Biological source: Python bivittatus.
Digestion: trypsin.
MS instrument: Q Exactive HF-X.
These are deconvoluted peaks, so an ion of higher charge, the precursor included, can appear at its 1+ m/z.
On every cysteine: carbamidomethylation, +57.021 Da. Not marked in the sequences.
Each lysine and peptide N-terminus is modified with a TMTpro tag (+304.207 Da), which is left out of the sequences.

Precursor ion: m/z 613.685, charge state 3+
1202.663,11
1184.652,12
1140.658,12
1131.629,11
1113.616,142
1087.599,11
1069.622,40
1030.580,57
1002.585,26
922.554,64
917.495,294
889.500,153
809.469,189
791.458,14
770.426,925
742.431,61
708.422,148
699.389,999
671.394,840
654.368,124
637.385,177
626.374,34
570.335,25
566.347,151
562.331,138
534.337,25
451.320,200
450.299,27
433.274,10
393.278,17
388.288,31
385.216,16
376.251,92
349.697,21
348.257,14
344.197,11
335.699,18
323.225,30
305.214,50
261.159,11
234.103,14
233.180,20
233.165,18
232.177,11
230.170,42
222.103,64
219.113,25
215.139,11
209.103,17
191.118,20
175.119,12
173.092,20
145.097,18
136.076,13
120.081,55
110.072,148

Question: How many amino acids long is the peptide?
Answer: 11 residues in total.

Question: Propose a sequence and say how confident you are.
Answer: AWHAFLTAADK
Est. probability: 99%
Other possibilities: none found

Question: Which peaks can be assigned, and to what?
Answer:
451.320  y1
566.347  y2
637.385  y3
708.422  y4
809.469  y5
922.554  y6
1069.622  y7
1140.658  y8
376.251  b1
562.331  b2
699.389  b3
770.426  b4
917.495  b5
1030.580  b6
1131.629  b7
1202.663  b8
791.458  y5-H2O
1113.616  b7-H2O
1184.652  b8-H2O
348.257  a1
534.337  a2
671.394  a3
742.431  a4
889.500  a5
1002.585  a6
145.097  TA-CO internal
173.092  TA internal
191.118  AF-CO internal
209.103  HA internal
215.139  LT internal
219.113  AF internal
233.165  FL-CO internal
261.159  FL internal
110.072  imm H
120.081  imm F
305.214  whole tag

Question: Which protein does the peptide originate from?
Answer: Protein kinase C and casein kinase substrate in neurons protein 3 isoform X1 (PACSIN3, A0A9F5MX00), residues 80 to 90.